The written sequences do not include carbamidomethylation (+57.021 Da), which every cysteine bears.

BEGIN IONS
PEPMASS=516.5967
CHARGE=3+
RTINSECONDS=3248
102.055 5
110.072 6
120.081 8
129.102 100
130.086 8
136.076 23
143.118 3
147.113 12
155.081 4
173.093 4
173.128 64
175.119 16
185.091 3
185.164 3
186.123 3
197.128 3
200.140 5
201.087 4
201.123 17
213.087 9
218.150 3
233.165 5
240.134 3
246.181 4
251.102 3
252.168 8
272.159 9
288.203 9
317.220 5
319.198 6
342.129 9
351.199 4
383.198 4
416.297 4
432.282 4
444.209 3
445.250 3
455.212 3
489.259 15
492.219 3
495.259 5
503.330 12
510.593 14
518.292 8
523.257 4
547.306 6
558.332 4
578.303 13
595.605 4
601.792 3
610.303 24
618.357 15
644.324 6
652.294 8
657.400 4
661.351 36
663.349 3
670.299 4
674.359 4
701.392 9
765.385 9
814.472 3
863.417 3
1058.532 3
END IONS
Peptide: EAKPDELM[Oxidation]DSKLR (0.80) or EAKPEDLM[Oxidation]DSKLR (0.15)
More than one sequence is compatible with the scan.
Observed mass: 1546.768 Da
Assignments, assuming the first:
  102.055 a1
  173.093 a2
  175.119 y1
  200.140 y3-NH3++
  201.087 b2
  252.168 y4++
  288.203 y2
  342.129 int PDE
  351.199 y6-CH4SO++
  383.198 y6++
  416.297 y3
  455.212 int PDEL
  495.259 y8-H2O++
  503.330 y4
  510.593 p-H2O+++
  578.303 y10-CH4SO++
  601.792 y10-NH3++
  610.303 y10++
  618.357 y5
  652.294 b6-H2O
  670.299 b6
  701.392 y6-CH4SO
  765.385 y6
  814.472 y7-CH4SO

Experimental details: The sample comes from Homo sapiens. Conditions of this sample: strain: primary erythroid progenitor (CFU-E) cells; material: whole cell lysate; clinical group: healthy donor; treatment: unstimulated, growth factor deprived; method: label-free LC-MS/MS, Q Exactive. The proteins underwent trypsin digestion. For these spectra the fragmentation method was HCD.